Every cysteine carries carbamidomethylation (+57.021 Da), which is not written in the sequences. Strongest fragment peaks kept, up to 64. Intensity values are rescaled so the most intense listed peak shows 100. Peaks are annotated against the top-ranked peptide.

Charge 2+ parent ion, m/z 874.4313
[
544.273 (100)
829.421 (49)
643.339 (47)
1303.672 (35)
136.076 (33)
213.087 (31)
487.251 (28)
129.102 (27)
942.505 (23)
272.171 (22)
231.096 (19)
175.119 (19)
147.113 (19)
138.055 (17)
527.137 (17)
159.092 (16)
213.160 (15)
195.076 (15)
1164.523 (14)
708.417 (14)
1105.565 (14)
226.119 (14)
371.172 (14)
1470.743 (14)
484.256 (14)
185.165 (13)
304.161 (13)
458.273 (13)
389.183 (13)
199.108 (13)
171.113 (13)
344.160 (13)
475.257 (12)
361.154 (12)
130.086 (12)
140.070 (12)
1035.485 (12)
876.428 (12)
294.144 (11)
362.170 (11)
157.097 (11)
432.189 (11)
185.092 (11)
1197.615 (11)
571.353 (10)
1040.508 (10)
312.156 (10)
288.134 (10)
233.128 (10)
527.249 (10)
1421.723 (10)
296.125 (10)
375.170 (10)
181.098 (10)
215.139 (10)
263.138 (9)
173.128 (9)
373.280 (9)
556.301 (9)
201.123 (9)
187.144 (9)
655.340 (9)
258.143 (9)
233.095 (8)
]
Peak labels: 147.113 (y1), 487.251 (y4), 544.273 (y5), 643.339 (y6), 829.421 (y7), 942.505 (y8), 1105.565 (y9), 1303.672 (y11), 231.096 (b2), 129.102 (y1-H2O), 130.086 (y1-NH3), 258.143 (y2-H2O), 527.249 (y5-NH3), 213.087 (b2-H2O), 312.156 (b3-H2O), 157.097 (internal-VG), 171.113 (internal-PT-CO), 173.128 (internal-TV-CO), 181.098 (internal-PT-H2O), 199.108 (internal-PT), 201.123 (internal-TV), 344.160 (internal-PTY-H2O), 362.170 (internal-PTY), 475.257 (internal-PTYL), 136.076 (imm. Y), 159.092 (imm. W)
Shortlist:
- ETVDPTYLWVGPNEK [0.99]
Modifications: none | Theoretical neutral mass: 1746.8465 Da | Mass error: +0.9 ppm | Bond coverage: 9 of 14 | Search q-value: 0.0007 | Precursor neutral mass: 1746.848 Da

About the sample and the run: Sample: Ovis aries. Recorded for this sample: strain: hair sheep. The protein sample was treated with trypsin for digestion. The mass spectrometer was Q Exactive Plus.